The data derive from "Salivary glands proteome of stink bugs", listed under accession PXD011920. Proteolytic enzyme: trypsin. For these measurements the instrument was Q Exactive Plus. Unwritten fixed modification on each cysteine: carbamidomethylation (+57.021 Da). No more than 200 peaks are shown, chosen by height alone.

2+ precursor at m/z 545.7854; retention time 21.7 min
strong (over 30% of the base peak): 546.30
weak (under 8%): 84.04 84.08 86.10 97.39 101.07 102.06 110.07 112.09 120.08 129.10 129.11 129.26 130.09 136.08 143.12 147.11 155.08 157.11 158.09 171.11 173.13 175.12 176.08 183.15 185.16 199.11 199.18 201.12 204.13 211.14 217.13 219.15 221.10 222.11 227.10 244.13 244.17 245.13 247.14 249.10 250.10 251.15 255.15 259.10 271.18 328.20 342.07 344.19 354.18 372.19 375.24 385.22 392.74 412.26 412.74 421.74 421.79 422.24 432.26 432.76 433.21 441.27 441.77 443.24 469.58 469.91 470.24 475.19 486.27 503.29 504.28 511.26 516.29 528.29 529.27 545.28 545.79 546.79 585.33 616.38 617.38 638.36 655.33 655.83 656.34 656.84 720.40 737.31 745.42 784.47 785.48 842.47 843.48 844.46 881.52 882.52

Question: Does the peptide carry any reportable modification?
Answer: Yes, specifically cyclisation to pyroglutamate on the N-terminus.

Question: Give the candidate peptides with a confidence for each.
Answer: (pyro)-QHPELQSIR (99%)

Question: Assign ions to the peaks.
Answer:
84.04 a1
86.10 Imm-L/I
101.07 Imm-Q
102.06 Imm-E
110.07 Imm-H
112.09 Imm-R-NH3
157.11 y1-H2O
158.09 y1-NH3
175.12 y1
221.10 a2
222.11 a2 iso1
249.10 b2
250.10 b2 iso1
271.18 y2-NH3
375.24 y3
412.74 y7-H2O 2+
421.74 y7 2+
422.24 y7 2+ iso1
475.19 b4
486.27 y4-NH3
503.29 y4
545.79 p 2+
616.38 y5
617.38 y5 iso1
745.42 y6
842.47 y7
843.48 y7 iso1

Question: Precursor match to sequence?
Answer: The error is -0.4 ppm relative to the theoretical m/z of 545.7856.

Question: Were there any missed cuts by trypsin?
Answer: The peptide contains none.